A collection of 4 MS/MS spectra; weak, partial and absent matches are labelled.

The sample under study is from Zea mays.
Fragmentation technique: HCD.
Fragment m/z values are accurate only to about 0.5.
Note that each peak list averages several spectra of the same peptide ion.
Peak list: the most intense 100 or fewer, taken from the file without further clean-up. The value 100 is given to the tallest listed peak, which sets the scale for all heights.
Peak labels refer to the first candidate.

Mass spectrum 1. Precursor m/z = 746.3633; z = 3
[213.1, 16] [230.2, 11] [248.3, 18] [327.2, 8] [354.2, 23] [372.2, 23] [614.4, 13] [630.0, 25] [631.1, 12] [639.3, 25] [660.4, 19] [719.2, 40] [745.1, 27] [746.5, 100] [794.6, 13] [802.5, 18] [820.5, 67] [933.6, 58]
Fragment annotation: 820.5 y7+, 933.6 y8+ or y16++, 372.2 b3+, 354.2 b3-H2O+, 660.4 y17+++, 248.3 y2+, 802.5 y7-H2O+, 794.6 y14-H2O++, 614.4 b5-H2O+, 230.2 y2-H2O+
Best candidate: EELLM[Oxidation]VHSPDHIESVEQTK
Confidence in the match: 60%
Alternative assignments: none of these 40%

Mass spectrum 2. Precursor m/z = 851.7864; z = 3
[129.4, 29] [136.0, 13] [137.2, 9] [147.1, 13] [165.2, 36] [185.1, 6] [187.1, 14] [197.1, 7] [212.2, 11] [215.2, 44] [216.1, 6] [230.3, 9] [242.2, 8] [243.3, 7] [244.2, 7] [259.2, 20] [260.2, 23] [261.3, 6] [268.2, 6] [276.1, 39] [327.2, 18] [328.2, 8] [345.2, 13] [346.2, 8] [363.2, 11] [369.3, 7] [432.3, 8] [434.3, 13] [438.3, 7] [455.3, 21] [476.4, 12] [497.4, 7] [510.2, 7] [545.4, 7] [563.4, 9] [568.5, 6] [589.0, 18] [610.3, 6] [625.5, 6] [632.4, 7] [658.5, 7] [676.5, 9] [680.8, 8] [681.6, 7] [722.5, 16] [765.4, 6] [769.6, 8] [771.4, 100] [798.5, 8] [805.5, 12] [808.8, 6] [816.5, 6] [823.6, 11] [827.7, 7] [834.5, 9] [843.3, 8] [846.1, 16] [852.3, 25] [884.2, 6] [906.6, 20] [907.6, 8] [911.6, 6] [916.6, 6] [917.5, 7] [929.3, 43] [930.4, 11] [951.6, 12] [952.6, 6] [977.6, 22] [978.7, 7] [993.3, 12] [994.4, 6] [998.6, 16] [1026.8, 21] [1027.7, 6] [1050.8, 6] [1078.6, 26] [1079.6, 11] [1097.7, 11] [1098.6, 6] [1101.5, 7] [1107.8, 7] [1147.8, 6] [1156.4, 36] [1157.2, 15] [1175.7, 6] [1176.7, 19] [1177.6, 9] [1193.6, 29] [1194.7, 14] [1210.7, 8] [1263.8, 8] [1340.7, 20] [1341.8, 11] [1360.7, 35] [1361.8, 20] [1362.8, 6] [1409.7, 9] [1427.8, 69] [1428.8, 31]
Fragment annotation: 771.4 y21+++, 215.2 a2+, 929.3 y17++, 1156.4 y21++, 1360.7 y12+, 1193.6 b11+, 260.2 y2+, 1361.8 y12+ iso1, 1176.7 y10+, 846.1 parent-H2O+++, 1194.7 b11+ iso1, 147.1 y1+, 136.0 Imm-Y, 993.3 y18++, 1177.6 y10+ iso1, 432.3 y4+, 242.2 y2-H2O+, 1263.8 y11+, 545.4 y5+, 658.5 y6+, 632.4 y11++, 1107.8 y20++, 1050.8 y19++, 884.2 b16++, 916.6 y8+, 1175.7 b11-H2O+
Best candidate: EIPNDKPAVTKPSPYEELIGDIK
Confidence in the match: 99%
Mods: none
Calculated monoisotopic mass: 2552.3374 Da
Share of listed intensity explained: 35%
Cleavages seen: 15 of 22

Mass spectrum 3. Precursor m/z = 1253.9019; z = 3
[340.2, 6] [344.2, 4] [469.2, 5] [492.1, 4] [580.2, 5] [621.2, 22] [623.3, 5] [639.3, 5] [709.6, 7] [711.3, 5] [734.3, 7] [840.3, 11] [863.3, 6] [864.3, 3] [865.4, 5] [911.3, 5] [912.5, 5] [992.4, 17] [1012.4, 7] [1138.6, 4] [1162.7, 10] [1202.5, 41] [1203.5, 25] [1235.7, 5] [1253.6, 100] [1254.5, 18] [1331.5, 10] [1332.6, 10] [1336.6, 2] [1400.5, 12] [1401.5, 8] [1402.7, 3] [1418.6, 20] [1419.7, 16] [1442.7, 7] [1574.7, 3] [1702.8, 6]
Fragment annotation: 1202.5 y10+, 1203.5 y10+ iso1, 621.2 y5+, 1418.6 b13+, 992.4 y8+, 1419.7 b13+ iso1, 1400.5 b13-H2O+, 840.3 b7+, 1331.5 y11+, 1332.6 y11+ iso1, 1162.7 y20-H2O++, 1401.5 b13-H2O+ iso1, 1012.4 b9+, 734.3 y6+, 1442.7 y12-NH3+, 863.3 y7+, 1702.8 y14+, 911.3 b8+, 711.3 b6+, 865.4 b16++, 580.2 b10++, 492.1 y4+, 864.3 y7+ iso1, 1574.7 y13+
Best candidate: ETTLEHEATM[Oxidation]SATPVN[Deamidated]TQVQDQEPLEEIEDTEK
Confidence in the match: 70%
Alternative assignments: ETTLEHEATM[Oxidation]SATPVNTQ[Deamidated]VQDQEPLEEIEDTEK 20%
These differ only in where the modification sits.

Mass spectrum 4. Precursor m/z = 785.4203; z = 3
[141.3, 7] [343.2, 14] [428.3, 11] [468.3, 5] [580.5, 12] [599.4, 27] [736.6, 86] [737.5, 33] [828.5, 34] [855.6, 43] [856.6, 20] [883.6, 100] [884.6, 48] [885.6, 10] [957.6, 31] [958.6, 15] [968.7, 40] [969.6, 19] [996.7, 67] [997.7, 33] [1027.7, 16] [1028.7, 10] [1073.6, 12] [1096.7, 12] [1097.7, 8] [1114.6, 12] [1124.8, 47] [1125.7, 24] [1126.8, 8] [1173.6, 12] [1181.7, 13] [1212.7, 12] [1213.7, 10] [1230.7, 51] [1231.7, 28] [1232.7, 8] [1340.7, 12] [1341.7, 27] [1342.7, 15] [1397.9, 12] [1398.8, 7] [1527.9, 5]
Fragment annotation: 883.6 b8+, 736.6 b7+ or y13++, 996.7 b9+, 1230.7 y11+, 884.6 b8+ iso1, 1124.8 b10+, 855.6 a8+, 968.7 a9+, 828.5 y7+, 997.7 b9+ iso1, 957.6 y8+, 1231.7 y11+ iso1, 599.4 y5+, 1341.7 y12-NH3+, 1125.7 b10+ iso1, 1342.7 y12-NH3+ iso1, 958.6 y8+ iso1, 1181.7 b11+, 1173.6 y10+, 580.5 a6+, 1096.7 a10+, 1397.9 b13+, 1212.7 y11-H2O+, 1340.7 y12-H2O+, 1213.7 y11-H2O+ iso1, 1398.8 b13+ iso1, 468.3 y4-H2O+
Best candidate: AVRPAIQFIQGTDEQTIPDVR
Confidence in the match: 90%
Mods: none
Calculated monoisotopic mass: 2353.2390 Da
Share of listed intensity explained: 81%
Cleavages seen: 7 of 20